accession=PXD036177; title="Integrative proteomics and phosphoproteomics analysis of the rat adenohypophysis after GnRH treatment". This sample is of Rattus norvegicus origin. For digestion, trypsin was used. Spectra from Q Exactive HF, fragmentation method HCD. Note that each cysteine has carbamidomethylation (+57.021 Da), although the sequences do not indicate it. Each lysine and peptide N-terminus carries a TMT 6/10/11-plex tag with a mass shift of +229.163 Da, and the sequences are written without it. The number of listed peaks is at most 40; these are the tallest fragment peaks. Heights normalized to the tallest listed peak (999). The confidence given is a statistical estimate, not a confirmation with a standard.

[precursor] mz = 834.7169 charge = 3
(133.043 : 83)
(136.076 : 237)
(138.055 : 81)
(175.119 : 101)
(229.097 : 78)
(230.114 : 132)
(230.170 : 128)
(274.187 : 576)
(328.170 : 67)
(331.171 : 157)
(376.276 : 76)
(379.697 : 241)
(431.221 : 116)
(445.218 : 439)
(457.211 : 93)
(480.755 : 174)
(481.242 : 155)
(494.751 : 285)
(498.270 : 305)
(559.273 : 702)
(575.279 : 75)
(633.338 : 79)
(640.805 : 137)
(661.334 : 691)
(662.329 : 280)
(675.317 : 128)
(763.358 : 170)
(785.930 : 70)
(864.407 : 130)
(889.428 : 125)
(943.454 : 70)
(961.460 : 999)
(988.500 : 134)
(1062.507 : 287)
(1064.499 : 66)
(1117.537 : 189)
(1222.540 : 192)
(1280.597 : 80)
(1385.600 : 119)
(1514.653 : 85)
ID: MHYPMVEYCTPTTSGEDVR, probability 0.99
Calculated mass: 2501.1228 Da
Cleavages seen: 14 of 18
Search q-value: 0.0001
Precursor neutral mass: 2501.129 Da
Stretches of unproven order: M1-H2, T13-S14, G15-D17
Assignments:
133.043  immonium C(cam)
136.076  immonium Y
175.119  y(1)
230.170  whole tag
274.187  y(2)
328.170  PMV internal
331.171  b(3)(2+)
379.697  b(4)(2+)
445.218  b(5)(2+)
457.211  PMVE internal
494.751  b(6)(2+)
498.270  b(2)
559.273  b(7)(2+)
575.279  y(5)
633.338  a(3)
640.805  b(8)(2+)
661.334  b(3)
763.358  y(7)
864.407  y(8)
889.428  b(5)
943.454  y(9)-18
961.460  y(9)
988.500  b(6)
1062.507  y(10)
1117.537  b(7)
1222.540  y(11)
1280.597  b(8)
1385.600  y(12)
1514.653  y(13)